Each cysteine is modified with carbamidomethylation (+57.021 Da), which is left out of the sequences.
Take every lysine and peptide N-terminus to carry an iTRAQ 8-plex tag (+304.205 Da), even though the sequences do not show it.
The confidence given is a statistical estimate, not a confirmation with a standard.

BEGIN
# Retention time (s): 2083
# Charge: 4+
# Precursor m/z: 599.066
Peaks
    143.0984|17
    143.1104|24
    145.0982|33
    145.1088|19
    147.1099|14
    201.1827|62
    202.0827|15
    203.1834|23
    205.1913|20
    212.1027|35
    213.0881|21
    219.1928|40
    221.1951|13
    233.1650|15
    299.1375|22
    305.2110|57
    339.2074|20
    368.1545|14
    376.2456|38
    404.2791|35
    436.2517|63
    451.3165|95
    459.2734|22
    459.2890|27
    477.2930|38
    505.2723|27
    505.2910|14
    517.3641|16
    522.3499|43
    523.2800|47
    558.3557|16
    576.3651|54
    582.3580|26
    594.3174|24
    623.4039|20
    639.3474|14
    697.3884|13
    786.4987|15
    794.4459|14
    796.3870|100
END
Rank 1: MSASDPNSSIFLTDTAK
Est. probability: 0.90
Alternatives: none found
Molecular formula: C89[13C]14H169N25[15N]2O35S
Explained intensity: 39%
Labelled peaks: 305.21 cleaved tag, 436.25 b1, 451.32 y1, 505.27 b2-H2O, 522.35 y2, 523.28 b2, 594.32 b3, 623.40 y3, 796.39 b5

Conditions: Source organism: Felis catus. The sample was digested using trypsin. MS used: TripleTOF 5600.